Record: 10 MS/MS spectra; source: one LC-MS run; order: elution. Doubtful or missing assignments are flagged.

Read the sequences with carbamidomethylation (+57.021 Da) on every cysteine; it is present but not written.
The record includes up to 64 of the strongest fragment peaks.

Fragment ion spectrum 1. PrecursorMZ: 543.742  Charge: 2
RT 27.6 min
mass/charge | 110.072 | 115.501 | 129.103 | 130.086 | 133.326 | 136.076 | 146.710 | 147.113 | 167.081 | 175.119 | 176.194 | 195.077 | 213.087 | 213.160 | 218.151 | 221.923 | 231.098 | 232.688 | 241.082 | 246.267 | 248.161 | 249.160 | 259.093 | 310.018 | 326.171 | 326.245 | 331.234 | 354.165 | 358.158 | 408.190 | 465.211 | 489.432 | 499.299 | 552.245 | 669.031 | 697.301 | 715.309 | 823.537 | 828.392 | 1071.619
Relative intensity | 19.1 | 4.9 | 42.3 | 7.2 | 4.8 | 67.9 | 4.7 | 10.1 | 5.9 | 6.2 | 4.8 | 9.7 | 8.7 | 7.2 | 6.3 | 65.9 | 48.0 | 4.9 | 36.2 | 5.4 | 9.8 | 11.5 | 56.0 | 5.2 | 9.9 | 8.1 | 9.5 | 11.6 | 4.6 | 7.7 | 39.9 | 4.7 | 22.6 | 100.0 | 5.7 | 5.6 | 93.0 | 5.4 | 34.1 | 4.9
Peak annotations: 129.10 y1-H2O; 130.09 y1-NH3; 136.08 imm(Y); 147.11 y1; 231.10 a2; 241.08 b2-H2O; 248.16 y2; 259.09 b2; 354.17 b3-H2O; 358.16 y6 2+; 408.19 y3; 465.21 y4; 552.25 y5; 697.30 y6-H2O; 715.31 y6; 828.39 y7
Likeliest peptide: EEIYSGCTK (very high, 99%)
Molecular formula: C45H71N11O18S
Intensity explained: 70%
Bond coverage: 7 of 8

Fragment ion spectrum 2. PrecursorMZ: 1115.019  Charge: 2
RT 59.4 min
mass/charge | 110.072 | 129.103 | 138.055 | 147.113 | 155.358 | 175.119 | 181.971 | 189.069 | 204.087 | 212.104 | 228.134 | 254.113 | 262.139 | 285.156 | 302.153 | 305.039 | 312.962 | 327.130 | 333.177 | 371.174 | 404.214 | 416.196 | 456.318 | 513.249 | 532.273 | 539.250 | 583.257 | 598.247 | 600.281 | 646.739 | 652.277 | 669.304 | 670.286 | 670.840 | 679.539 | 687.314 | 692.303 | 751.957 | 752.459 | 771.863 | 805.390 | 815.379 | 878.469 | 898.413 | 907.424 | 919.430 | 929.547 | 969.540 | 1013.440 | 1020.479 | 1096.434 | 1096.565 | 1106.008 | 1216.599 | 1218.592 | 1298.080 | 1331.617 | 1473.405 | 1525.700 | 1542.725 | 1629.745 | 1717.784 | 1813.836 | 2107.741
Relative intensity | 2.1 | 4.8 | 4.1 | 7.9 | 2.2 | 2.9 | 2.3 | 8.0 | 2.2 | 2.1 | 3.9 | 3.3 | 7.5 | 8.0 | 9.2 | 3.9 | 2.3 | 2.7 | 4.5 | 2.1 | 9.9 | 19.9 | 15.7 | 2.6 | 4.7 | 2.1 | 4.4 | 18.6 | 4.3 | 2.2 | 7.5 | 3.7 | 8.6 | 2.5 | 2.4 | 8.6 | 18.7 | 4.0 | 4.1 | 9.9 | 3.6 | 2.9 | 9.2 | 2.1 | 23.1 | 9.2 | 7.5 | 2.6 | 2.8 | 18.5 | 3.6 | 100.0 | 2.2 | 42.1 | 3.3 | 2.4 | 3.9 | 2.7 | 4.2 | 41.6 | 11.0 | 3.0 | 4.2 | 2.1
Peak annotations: 129.10 y1-H2O; 147.11 y1; 189.07 b2; 212.10 int NP; 228.13 int LN; 262.14 y2; 285.16 int GLN; 302.15 b3; 327.13 int PND; 333.18 y3; 404.21 y4; 416.20 b4; 513.25 b5; 532.27 y5; 583.26 b6-NH3; 598.25 int PSSPND; 600.28 b6; 669.30 b7-H2O; 670.29 b7-NH3; 687.31 b7; 692.30 y6; 771.86 y14 2+; 805.39 y7; 815.38 y15 2+; 898.41 b9; 907.42 y17 2+; 919.43 y8; 1013.44 b10; 1020.48 y9; 1106.01 prec-H2O 2+; 1216.60 y11; 1331.62 y12; 1525.70 y14-NH3; 1542.73 y14; 1629.75 y15; 1813.84 y17
Likeliest peptide: MGLNPSSPNDPVTNICQAADK (very high, 99%)
Molecular formula: C91H149N27O34S2
Intensity explained: 63%
Bond coverage: 17 of 20

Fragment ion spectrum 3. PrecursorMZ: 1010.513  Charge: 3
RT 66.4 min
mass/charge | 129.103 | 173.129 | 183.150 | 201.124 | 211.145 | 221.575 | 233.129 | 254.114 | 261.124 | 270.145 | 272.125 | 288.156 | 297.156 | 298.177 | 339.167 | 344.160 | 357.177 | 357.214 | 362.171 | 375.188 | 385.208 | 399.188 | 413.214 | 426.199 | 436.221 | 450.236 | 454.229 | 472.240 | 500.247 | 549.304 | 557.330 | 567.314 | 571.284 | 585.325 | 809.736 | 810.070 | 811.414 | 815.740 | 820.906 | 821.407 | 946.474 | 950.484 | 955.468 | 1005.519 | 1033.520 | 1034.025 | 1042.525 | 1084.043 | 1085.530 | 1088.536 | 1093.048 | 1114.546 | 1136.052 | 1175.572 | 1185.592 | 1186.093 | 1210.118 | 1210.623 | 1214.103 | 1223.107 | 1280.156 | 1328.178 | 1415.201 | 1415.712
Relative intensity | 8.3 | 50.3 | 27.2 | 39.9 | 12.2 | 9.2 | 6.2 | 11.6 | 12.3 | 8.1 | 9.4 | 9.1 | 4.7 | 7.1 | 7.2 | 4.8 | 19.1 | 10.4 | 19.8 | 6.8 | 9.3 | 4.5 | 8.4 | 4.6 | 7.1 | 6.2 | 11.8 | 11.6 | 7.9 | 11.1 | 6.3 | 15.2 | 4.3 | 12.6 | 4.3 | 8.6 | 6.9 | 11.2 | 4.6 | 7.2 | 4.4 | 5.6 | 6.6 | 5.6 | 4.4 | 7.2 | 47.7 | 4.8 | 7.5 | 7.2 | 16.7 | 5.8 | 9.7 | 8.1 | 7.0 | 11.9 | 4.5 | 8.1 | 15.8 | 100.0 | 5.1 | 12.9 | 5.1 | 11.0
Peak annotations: 173.13 a2; 183.15 int PI-CO; 201.12 b2; 211.15 int PI; 233.13 int PY-CO; 254.11 int SSP-H2O; 261.12 int PY; 270.15 b3-H2O; 272.13 int SSP; 288.16 b3; 298.18 int SPI; 344.16 int PYT-H2O; 357.18 b4-H2O; 362.17 int PYT; 375.19 b4; 385.21 int SSPI; 413.21 y4; 454.23 b5-H2O; 472.24 b5; 500.25 y5; 557.33 a6; 567.31 b6-H2O; 571.28 y6; 585.33 b6; 950.48 y19 2+; 1033.52 y21-H2O 2+; 1034.03 y21-H2O 2+ isotope; 1042.53 y21 2+; 1084.04 y22-H2O 2+; 1088.54 y11; 1093.05 y22 2+; 1175.57 y12; 1214.10 y24-H2O 2+; 1223.11 y24 2+; 1328.18 y26 2+; 1415.20 y28 2+; 1415.71 y28 2+ isotope
Likeliest peptide: TVSSPIPYTPSPSSSRPISPGLSYASHTVG (high, 90%)
Molecular formula: C134H209N35O45
Intensity explained: 75%
Bond coverage: 13 of 29

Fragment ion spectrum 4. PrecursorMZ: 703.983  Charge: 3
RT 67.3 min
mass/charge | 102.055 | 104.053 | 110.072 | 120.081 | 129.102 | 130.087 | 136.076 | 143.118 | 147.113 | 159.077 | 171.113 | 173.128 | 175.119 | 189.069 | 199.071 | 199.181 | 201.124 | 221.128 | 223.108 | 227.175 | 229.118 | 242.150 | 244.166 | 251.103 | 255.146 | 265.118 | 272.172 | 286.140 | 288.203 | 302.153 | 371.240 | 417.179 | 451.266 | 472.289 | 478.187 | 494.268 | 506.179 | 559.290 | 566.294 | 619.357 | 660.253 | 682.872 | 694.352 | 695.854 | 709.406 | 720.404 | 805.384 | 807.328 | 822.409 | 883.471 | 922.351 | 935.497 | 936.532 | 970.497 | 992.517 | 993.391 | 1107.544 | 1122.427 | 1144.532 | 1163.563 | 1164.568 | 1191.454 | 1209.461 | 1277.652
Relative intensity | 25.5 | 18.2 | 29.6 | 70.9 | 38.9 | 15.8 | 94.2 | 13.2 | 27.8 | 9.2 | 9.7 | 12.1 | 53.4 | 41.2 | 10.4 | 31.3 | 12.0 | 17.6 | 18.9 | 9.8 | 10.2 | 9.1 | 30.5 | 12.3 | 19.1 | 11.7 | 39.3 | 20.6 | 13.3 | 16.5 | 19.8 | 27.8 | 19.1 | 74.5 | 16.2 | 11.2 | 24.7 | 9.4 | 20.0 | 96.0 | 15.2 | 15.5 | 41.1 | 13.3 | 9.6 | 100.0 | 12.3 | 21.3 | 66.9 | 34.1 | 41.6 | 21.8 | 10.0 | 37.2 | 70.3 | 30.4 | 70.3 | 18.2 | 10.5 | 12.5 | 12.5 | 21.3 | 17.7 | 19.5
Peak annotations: 102.06 a1; 110.07 imm(H); 120.08 imm(F); 136.08 imm(Y); 173.13 int TV-CO; 175.12 y1; 201.12 int TV; 223.11 int SY-CO; 251.10 int SY; 255.15 y2-NH3; 265.12 int YT; 272.17 y2; 302.15 int PGF; 371.24 y3; 417.18 int PGFD; 472.29 y4; 506.18 b4-H2O; 619.36 y5; 660.25 b6-H2O; 720.40 y6; 807.33 b7-H2O; 883.47 y7; 922.35 b8-H2O; 970.50 y8; 993.39 b9-H2O; 1122.43 b10-H2O; 1209.46 b11-H2O
Likeliest peptide: EPCHPGFDAESYTFTVPR (high, 90%)
Molecular formula: C94H132N24O30S
Intensity explained: 55%
Bond coverage: 8 of 17

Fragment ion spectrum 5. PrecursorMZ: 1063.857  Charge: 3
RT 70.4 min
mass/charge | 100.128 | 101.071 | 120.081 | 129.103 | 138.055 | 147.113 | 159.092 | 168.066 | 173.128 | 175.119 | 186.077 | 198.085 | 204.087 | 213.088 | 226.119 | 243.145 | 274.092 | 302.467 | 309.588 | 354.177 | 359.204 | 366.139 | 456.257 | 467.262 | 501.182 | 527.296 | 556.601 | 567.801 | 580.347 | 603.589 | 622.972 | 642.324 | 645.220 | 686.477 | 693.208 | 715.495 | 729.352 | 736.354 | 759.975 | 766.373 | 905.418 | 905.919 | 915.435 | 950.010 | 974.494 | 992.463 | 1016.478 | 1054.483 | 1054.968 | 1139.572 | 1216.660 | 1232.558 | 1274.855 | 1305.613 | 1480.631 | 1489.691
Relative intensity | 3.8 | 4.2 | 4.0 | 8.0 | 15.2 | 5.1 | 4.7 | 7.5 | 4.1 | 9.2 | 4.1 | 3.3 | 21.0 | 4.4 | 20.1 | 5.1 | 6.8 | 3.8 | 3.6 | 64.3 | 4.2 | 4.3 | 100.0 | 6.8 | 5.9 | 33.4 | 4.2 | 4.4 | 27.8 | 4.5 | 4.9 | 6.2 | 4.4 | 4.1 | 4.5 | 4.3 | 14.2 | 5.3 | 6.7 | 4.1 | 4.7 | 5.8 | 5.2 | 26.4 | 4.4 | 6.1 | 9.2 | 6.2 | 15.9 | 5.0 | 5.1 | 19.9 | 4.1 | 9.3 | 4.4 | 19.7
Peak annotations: 101.07 imm(Q); 159.09 imm(W); 175.12 y1; 226.12 int PQ; 354.18 int PQQ; 359.20 y3; 456.26 y4; 467.26 int LPQQ; 527.30 y5; 580.35 b5; 642.32 y6; 729.35 y7; 736.35 y14-H2O 2+; 915.44 y8; 1016.48 y9; 1232.56 y11; 1489.69 y14
Likeliest peptide: LLPQQPPPSLEDAGQQGSLSETWSDAPPSR isolated at M+1 (high, 90%)
Molecular formula: C138H214N38O49
Intensity explained: 58%
Bond coverage: 11 of 29

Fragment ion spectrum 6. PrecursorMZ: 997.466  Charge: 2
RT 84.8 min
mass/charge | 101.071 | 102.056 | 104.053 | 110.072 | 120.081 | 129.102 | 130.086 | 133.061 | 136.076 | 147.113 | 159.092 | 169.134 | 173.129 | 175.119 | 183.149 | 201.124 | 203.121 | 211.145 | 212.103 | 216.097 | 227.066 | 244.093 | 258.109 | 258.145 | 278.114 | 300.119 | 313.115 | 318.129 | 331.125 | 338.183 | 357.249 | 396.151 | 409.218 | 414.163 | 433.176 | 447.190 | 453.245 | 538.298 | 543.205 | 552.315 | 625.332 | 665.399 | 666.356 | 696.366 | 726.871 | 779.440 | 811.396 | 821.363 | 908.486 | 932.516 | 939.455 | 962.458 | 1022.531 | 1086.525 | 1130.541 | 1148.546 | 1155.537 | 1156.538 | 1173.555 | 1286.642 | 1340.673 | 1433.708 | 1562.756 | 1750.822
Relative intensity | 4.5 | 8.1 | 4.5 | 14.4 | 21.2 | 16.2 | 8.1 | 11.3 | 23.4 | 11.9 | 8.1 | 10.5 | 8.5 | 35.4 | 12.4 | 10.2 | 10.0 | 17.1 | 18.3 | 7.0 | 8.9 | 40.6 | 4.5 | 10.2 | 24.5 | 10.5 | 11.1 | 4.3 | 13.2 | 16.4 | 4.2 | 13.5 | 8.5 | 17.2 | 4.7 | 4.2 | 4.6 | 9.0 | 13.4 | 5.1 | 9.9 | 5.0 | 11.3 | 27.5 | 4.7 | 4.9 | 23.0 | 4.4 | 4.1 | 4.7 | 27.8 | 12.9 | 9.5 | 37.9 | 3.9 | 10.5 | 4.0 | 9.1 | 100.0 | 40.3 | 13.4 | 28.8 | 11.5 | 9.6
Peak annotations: 101.07 imm(Q); 102.06 imm(E); 120.08 imm(F); 136.08 imm(Y); 173.13 int LS-CO; 175.12 y1; 201.12 int LS; 216.10 a2; 227.07 b2-NH3; 244.09 b2; 300.12 int STE-H2O; 313.12 b3-H2O; 318.13 int STE; 331.13 b3; 338.18 y2; 414.16 b4-H2O; 538.30 y4; 543.21 b5-H2O; 625.33 y5; 696.37 y6; 811.40 y7; 821.36 b7; 939.46 y8; 1086.53 y9; 1155.54 y10-H2O; 1156.54 y10-NH3; 1173.56 y10; 1286.64 y11; 1433.71 y12; 1562.76 y13; 1750.82 y15
Likeliest peptide: N[Deamidated]QSTEFLSFQDASSLYR (moderate, 80%); alternatively NQ[Deamidated]STEFLSFQDASSLYR (very low, 20%)
These differ only in where the modification sits.

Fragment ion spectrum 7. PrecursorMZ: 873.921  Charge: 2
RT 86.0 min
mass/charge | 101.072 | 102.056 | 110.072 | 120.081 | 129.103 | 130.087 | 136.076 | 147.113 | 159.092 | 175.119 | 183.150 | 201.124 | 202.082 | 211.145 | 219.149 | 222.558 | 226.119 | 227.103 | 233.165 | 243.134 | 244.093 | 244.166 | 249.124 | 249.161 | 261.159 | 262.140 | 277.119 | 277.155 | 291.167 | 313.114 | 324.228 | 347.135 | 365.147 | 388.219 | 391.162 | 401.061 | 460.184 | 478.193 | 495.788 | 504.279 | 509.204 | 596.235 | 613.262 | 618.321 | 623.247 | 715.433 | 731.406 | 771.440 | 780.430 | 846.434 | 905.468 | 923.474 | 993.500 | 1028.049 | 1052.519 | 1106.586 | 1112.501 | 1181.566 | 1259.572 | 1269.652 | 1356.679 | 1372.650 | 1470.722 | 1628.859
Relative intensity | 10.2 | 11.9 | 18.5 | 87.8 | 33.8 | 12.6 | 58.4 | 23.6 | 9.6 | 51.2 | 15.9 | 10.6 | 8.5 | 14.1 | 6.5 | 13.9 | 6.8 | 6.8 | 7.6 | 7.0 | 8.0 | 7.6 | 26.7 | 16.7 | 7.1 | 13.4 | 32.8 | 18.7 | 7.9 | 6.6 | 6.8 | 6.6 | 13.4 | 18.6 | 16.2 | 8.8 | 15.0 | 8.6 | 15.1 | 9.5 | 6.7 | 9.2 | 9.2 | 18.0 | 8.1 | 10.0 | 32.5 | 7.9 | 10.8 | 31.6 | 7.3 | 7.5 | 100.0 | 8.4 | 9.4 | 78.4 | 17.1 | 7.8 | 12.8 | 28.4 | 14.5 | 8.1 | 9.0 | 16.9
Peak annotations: 102.06 imm(E); 120.08 imm(F); 136.08 imm(Y); 175.12 y1; 202.08 int NS; 233.17 int IF-CO; 244.09 int EN; 249.12 a2; 249.16 int YI-CO; 261.16 int IF; 277.12 b2; 277.16 int YI; 347.14 int NSY-H2O; 365.15 int NSY; 391.16 b3; 460.18 b4-H2O; 478.19 b4; 504.28 y4; 618.32 y5; 623.25 b5-H2O; 731.41 y6; 846.43 y7; 993.50 y8; 1106.59 y9; 1112.50 b9-NH3; 1269.65 y10; 1356.68 y11; 1470.72 y12
Likeliest peptide: FENSYIFDINTIDR (very high, 99%)
Molecular formula: C79H115N19O26
Intensity explained: 65%
Bond coverage: 10 of 13

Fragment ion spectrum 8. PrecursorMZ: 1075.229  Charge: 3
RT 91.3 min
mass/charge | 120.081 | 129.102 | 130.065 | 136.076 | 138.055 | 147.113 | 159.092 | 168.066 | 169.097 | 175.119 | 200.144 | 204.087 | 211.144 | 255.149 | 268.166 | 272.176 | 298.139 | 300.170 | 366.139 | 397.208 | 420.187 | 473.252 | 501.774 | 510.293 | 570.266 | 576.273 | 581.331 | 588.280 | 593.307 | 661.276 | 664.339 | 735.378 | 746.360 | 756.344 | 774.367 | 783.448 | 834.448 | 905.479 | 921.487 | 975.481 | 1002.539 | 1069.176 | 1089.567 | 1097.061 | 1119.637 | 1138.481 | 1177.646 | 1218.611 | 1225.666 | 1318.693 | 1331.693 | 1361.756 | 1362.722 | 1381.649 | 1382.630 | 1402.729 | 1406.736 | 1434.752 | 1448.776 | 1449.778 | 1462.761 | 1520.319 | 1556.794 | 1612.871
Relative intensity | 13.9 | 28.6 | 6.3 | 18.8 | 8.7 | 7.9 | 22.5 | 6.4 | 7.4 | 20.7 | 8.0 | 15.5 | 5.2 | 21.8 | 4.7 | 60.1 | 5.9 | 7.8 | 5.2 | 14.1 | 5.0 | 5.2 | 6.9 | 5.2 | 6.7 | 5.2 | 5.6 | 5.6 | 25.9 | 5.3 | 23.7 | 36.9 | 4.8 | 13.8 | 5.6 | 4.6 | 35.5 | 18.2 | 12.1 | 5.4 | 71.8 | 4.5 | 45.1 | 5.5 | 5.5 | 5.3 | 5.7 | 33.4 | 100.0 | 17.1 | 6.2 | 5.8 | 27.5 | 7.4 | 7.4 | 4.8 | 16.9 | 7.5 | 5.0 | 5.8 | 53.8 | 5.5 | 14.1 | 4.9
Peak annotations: 136.08 imm(Y); 159.09 imm(W); 169.10 int PA; 175.12 y1; 211.14 int PL; 268.17 int PAV; 272.18 a2; 300.17 b2; 501.77 y10 2+; 570.27 b6-H2O; 576.27 y5-NH3; 588.28 b6; 593.31 y5; 664.34 y6; 735.38 y7; 746.36 a7; 756.34 b7-H2O; 774.37 b7; 834.45 y8; 905.48 y9; 1002.54 y10; 1089.57 y11; 1218.61 y12; 1225.67 y24 2+; 1318.69 y25 2+; 1331.69 y13; 1402.73 y14; 1462.76 y29 2+; 1556.79 b14
Likeliest peptide: WLGGSSWPGYVRPLPPAAIESPAVAAPAYSR (very high, 99%)
Molecular formula: C151H223N39O40
Intensity explained: 69%
Bond coverage: 15 of 30

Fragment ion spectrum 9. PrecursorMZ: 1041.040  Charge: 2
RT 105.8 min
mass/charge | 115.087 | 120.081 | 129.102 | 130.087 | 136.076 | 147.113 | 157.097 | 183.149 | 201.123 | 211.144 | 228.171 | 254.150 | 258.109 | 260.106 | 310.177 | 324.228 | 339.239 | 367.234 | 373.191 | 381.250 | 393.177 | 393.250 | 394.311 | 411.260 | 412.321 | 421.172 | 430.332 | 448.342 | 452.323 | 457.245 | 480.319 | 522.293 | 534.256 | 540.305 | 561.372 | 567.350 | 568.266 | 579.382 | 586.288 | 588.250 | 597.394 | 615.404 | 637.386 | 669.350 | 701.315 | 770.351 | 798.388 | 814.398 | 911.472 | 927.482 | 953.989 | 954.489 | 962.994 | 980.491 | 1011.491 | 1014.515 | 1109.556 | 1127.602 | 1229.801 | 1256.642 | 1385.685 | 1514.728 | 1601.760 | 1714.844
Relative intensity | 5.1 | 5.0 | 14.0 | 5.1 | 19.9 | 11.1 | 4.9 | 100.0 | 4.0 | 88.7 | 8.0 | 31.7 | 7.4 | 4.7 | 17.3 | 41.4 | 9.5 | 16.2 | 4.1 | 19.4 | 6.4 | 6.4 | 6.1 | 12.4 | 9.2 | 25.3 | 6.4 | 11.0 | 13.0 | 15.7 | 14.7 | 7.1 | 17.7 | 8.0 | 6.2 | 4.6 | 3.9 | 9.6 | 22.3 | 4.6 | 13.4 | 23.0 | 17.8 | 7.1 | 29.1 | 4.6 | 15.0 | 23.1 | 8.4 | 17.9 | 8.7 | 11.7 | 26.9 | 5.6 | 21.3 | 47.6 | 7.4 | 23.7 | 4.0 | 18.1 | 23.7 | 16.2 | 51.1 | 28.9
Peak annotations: 120.08 imm(F); 129.10 a2; 130.09 y1-NH3; 136.08 imm(Y); 147.11 y1; 157.10 b2; 183.15 int PI-CO; 201.12 int LS; 211.14 int PI; 254.15 b3; 310.18 y2; 324.23 int PIL; 339.24 a4; 367.23 b4; 411.26 int PILS; 452.32 a5; 457.25 y3; 480.32 b5; 540.31 int PILSE; 567.35 b6; 586.29 y4; 669.35 int PILSEE; 701.32 y5; 814.40 y6; 927.48 y7; 953.99 y16-H2O 2+; 954.49 y16-H2O 2+ isotope; 962.99 y16 2+; 1014.52 y8; 1127.60 y9; 1256.64 y10; 1385.69 y11; 1514.73 y12; 1601.76 y13; 1714.84 y14
Likeliest peptide: GVPILSEEELSLLDEFYK (very high, 99%)
Molecular formula: C96H149N19O32
Intensity explained: 73%
Bond coverage: 16 of 17

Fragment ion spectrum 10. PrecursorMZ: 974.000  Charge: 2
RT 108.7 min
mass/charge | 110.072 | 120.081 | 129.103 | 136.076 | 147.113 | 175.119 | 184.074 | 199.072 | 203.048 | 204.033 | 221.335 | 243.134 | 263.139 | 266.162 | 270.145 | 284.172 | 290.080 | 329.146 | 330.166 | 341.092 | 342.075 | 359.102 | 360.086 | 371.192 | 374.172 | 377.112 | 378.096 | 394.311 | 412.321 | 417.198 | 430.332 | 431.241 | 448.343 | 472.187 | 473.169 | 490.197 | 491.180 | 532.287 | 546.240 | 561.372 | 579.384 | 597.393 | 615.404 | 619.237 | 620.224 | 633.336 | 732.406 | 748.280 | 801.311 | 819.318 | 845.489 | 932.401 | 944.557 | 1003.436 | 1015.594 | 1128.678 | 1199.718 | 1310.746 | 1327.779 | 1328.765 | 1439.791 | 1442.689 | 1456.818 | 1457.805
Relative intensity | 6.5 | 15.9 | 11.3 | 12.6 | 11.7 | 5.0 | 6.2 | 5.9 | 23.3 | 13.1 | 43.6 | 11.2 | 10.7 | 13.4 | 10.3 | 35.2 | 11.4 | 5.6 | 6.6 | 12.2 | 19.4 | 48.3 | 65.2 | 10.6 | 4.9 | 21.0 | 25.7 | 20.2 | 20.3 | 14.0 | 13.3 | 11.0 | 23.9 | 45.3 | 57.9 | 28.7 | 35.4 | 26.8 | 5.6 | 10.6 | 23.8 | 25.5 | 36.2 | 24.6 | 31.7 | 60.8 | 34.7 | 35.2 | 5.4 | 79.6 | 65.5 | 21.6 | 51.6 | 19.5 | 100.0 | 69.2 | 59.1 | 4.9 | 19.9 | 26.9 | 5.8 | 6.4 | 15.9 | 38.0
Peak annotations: 110.07 imm(H); 120.08 imm(F); 129.10 y1-H2O; 147.11 y1; 243.13 int LE; 266.16 y2-H2O; 284.17 y2; 329.15 int EQA; 330.17 int SLE; 371.19 int LEQ; 417.20 int SSLE; 431.24 y3; 532.29 y4; 633.34 y5; 732.41 y6; 801.31 b7-H2O; 845.49 y7; 944.56 y8; 1015.59 y9; 1128.68 y10; 1199.72 y11; 1310.75 y12-NH3; 1327.78 y12; 1439.79 y13-NH3; 1456.82 y13
Likeliest peptide: [Carbamyl]-CSSLEQALAVLVTTFHK (very high, 99%)
Molecular formula: C85H139N23O27S
Intensity explained: 41%
Bond coverage: 13 of 16

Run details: The sample derives from Homo sapiens. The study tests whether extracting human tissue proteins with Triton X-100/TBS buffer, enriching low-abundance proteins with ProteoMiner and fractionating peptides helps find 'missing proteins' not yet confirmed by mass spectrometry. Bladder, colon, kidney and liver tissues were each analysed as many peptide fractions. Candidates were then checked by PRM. Experimental condition: material: bladder tissue; method: LC-MS/MS, Q Exactive HF. Ion dissociation was performed by HCD.